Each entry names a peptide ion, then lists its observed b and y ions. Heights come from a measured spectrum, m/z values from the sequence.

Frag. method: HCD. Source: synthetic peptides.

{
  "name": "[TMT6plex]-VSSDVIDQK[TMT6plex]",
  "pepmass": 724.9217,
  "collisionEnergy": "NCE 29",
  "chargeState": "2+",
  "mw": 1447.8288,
  "masses": [329.239, 376.276, 416.271, 504.334, 618.330, 619.361, 717.398, 732.445, 830.482, 831.514, 945.509, 1033.573, 1073.568, 1120.605],
  "heights": [230, 80, 80, 1000, 310, 120, 130, 100, 140, 270, 860, 70, 30, 270],
  "label": ["b(1)", "y(1)", "b(2)", "y(2)", "b(4)", "y(3)", "b(5)", "y(4)", "b(6)", "y(5)", "b(7)", "y(7)", "b(8)", "y(8)"]
}

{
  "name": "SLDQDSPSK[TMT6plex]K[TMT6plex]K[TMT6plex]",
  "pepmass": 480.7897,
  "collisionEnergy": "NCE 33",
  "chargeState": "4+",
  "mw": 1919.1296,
  "masses": [201.123, 316.150, 376.276, 425.630, 454.641, 492.983, 535.669, 574.012, 611.706, 738.971],
  "heights": [90, 20, 40, 110, 300, 260, 300, 1000, 40, 20],
  "label": ["b(2)", "b(3)", "y(1)", "y(5)^3+", "y(6)^3+", "y(7)^3+", "y(8)^3+", "y(9)^3+", "y(10)^3+", "y(7)^2+"]
}

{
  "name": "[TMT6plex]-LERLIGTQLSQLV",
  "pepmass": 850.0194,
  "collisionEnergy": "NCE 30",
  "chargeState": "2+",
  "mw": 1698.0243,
  "masses": [118.086, 231.170, 343.254, 359.229, 446.261, 472.297, 570.851, 627.393, 628.398, 670.909, 687.404, 734.938, 741.482, 791.480, 854.566, 911.588, 1012.635, 1140.694, 1227.742, 1253.778, 1340.810, 1356.785, 1468.869],
  "heights": [10, 60, 30, 20, 10, 30, 90, 150, 20, 200, 10, 1000, 30, 740, 80, 20, 30, 50, 10, 60, 60, 20, 50],
  "label": ["y(1)", "y(2)", "b(1)", "y(3)", "y(4)", "b(2)", "b(8)^2+", "b(9)^2+", "b(3)", "b(10)^2+", "y(6)", "b(11)^2+", "b(4)", "b(12)^2+", "b(5)", "b(6)", "b(7)", "b(8)", "y(11)", "b(9)", "b(10)", "y(12)", "b(11)"]
}

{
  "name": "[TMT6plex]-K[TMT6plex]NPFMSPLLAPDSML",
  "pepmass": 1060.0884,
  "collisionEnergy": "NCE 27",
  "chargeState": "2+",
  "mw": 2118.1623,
  "masses": [562.254, 587.428, 633.291, 687.404, 701.471, 743.946, 779.465, 885.505, 929.021, 945.592, 956.512, 994.541, 1043.544, 1076.633, 1163.665, 1373.802, 1486.886, 1557.923],
  "heights": [613, 65, 226, 226, 65, 548, 1000, 161, 161, 32, 65, 194, 32, 97, 129, 65, 97, 194],
  "label": ["y(5)", "b(1)", "y(6)", "b(8)^2+", "b(2)", "b(9)^2+", "b(10)^2+", "b(12)^2+", "b(13)^2+", "b(4)", "y(9)", "b(14)^2+", "y(10)", "b(5)", "b(6)", "b(8)", "b(9)", "b(10)"]
}

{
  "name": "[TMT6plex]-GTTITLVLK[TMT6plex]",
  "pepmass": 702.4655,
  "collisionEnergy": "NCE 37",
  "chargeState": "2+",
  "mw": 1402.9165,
  "masses": [287.192, 376.276, 388.239, 489.287, 489.360, 588.428, 602.371, 701.512, 802.560, 816.503, 915.571, 1016.692, 1028.655, 1117.739],
  "heights": [160, 1000, 230, 410, 590, 390, 390, 260, 350, 480, 480, 100, 160, 50],
  "label": ["b(1)", "y(1)", "b(2)", "b(3)", "y(2)", "y(3)", "b(4)", "y(4)", "y(5)", "b(6)", "b(7)", "y(7)", "b(8)", "y(8)"]
}

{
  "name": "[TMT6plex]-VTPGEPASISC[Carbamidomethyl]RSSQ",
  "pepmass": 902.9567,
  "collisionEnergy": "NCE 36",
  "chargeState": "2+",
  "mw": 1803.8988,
  "masses": [147.076, 234.108, 321.140, 329.239, 430.286, 477.242, 527.339, 546.759, 584.361, 637.272, 688.317, 713.403, 724.304, 738.841, 742.890, 786.406, 810.456, 829.922, 837.388, 924.420, 968.525, 995.457, 1081.609, 1092.510, 1168.641, 1221.553, 1278.574, 1328.672, 1375.627, 1476.675],
  "heights": [60, 30, 10, 1000, 830, 50, 10, 40, 70, 40, 30, 390, 100, 30, 80, 20, 20, 60, 50, 90, 90, 30, 60, 630, 20, 30, 80, 10, 600, 200],
  "label": ["y(1)", "y(2)", "y(3)", "b(1)", "b(2)", "y(4)", "b(3)", "y(10)^2+", "b(4)", "y(5)", "y(13)^2+", "b(5)", "y(6)", "y(14)^2+", "b(12)^2+", "b(13)^2+", "b(6)", "b(14)^2+", "y(7)", "y(8)", "b(8)", "y(9)", "b(9)", "y(10)", "b(10)", "y(11)", "y(12)", "b(11)", "y(13)", "y(14)"]
}

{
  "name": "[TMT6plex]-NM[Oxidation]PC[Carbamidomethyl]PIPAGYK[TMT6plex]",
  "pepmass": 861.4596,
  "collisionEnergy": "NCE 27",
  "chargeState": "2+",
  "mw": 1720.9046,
  "masses": [344.213, 376.276, 491.249, 539.339, 596.361, 616.339, 667.398, 689.857, 748.332, 764.450, 877.534, 958.469, 974.587, 1126.559, 1134.618, 1183.580, 1231.671, 1346.643, 1378.706],
  "heights": [220, 200, 430, 60, 130, 30, 20, 50, 120, 1000, 30, 320, 230, 30, 30, 10, 280, 30, 20],
  "label": ["b(1)", "y(1)", "b(2)", "y(2)", "y(3)", "y(9)^2+", "y(4)", "y(10)^2+", "b(4)", "y(5)", "y(6)", "b(6)", "y(7)", "b(8)", "y(8)", "b(9)", "y(9)", "b(10)", "y(10)"]
}

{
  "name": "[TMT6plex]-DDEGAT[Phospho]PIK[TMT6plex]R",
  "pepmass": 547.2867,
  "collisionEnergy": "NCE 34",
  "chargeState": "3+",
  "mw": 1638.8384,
  "masses": [175.119, 266.692, 345.197, 371.760, 460.224, 497.786, 526.297, 589.267, 590.818, 646.288, 648.332, 717.325, 733.371],
  "heights": [130, 50, 30, 1000, 90, 10, 20, 50, 10, 40, 20, 30, 30],
  "label": ["y(1)", "y(2)^2+", "b(1)", "y(4)^2+", "b(2)", "y(6)^2+", "y(7)^2+", "b(3)", "y(8)^2+", "b(4)", "y(9)^2+", "b(5)", "b(9)^2+"]
}

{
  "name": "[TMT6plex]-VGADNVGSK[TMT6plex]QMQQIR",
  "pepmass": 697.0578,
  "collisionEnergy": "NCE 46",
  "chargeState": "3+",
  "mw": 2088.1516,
  "masses": [175.119, 288.203, 329.239, 386.260, 416.262, 457.297, 544.320, 572.324, 580.842, 643.877, 652.869, 675.361, 686.367, 702.403, 707.906, 759.425, 773.427, 785.435, 803.419, 837.456, 842.457, 880.967, 901.485, 929.489, 1247.709, 1304.731],
  "heights": [1000, 130, 470, 340, 120, 240, 120, 880, 30, 90, 30, 150, 630, 40, 110, 70, 30, 110, 110, 20, 100, 20, 40, 60, 20, 60],
  "label": ["y(1)", "y(2)", "b(1)", "b(2)", "y(3)", "b(3)", "y(4)", "b(4)", "y(7)^2+", "b(9)^2+", "y(9)^2+", "y(5)", "b(5)", "y(10)^2+", "b(10)^2+", "y(11)^2+", "b(11)^2+", "b(6)", "y(6)", "b(12)^2+", "b(7)", "y(14)^2+", "b(13)^2+", "b(8)", "y(8)", "y(9)"]
}

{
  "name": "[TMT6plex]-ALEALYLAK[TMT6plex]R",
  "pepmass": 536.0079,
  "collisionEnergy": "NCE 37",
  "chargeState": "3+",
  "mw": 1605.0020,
  "masses": [175.119, 266.692, 301.207, 302.211, 358.753, 414.291, 440.284, 496.826, 532.345, 543.334, 596.866, 603.414, 614.371, 653.408, 716.452, 727.455, 879.561, 890.518, 992.645, 1003.603, 1063.682, 1074.640],
  "heights": [590, 20, 240, 70, 70, 130, 50, 30, 410, 390, 120, 80, 630, 160, 350, 1000, 70, 190, 30, 30, 20, 30],
  "label": ["y(1)", "y(2)^2+", "b(1)", "y(3)^2+", "y(4)^2+", "b(2)", "y(5)^2+", "y(6)^2+", "y(7)^2+", "b(3)", "y(8)^2+", "y(3)", "b(4)", "y(9)^2+", "b(9)^2+", "b(5)", "y(5)", "b(6)", "y(6)", "b(7)", "y(7)", "b(8)"]
}

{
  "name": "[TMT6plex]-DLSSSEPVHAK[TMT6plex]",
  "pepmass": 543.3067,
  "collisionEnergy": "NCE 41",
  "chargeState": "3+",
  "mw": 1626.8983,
  "masses": [292.690, 342.224, 345.197, 376.276, 390.750, 447.313, 458.281, 545.313, 584.372, 591.304, 632.345, 683.440, 719.377, 780.493, 848.420, 945.473, 1044.541],
  "heights": [540, 20, 180, 470, 50, 1000, 160, 180, 480, 10, 220, 80, 290, 70, 570, 140, 90],
  "label": ["y(3)^2+", "y(4)^2+", "b(1)", "y(1)", "y(5)^2+", "y(2)", "b(2)", "b(3)", "y(3)", "b(9)^2+", "b(4)", "y(4)", "b(5)", "y(5)", "b(6)", "b(7)", "b(8)"]
}

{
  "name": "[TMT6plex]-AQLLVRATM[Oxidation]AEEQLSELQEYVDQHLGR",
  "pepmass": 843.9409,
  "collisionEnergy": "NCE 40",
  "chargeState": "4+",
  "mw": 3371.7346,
  "masses": [175.119, 232.140, 241.645, 301.207, 345.224, 363.188, 412.722, 429.266, 455.805, 482.283, 491.324, 541.848, 542.350, 610.342, 615.366, 650.884, 655.434, 715.405, 725.369, 754.502, 779.927, 824.437, 843.956, 900.498, 944.014, 987.501, 1008.535, 1065.077, 1116.543, 1129.107, 1193.628, 1244.602, 1357.686, 1486.729, 1558.846, 1573.760],
  "heights": [130, 230, 20, 90, 210, 30, 30, 100, 60, 200, 20, 90, 150, 720, 320, 370, 100, 650, 460, 70, 730, 410, 1000, 230, 180, 580, 250, 50, 530, 20, 30, 290, 100, 30, 20, 50],
  "label": ["y(1)", "y(2)", "y(4)^2+", "b(1)", "y(3)", "y(6)^2+", "y(7)^2+", "b(2)", "b(6)^2+", "y(4)", "b(7)^2+", "b(8)^2+", "b(3)", "y(5)", "b(9)^2+", "b(10)^2+", "b(4)", "b(11)^2+", "y(6)", "b(5)", "b(12)^2+", "y(7)", "b(13)^2+", "b(14)^2+", "b(15)^2+", "y(8)", "b(16)^2+", "b(17)^2+", "y(9)", "b(18)^2+", "b(19)^2+", "y(10)", "y(11)", "y(12)", "b(12)", "y(13)"]
}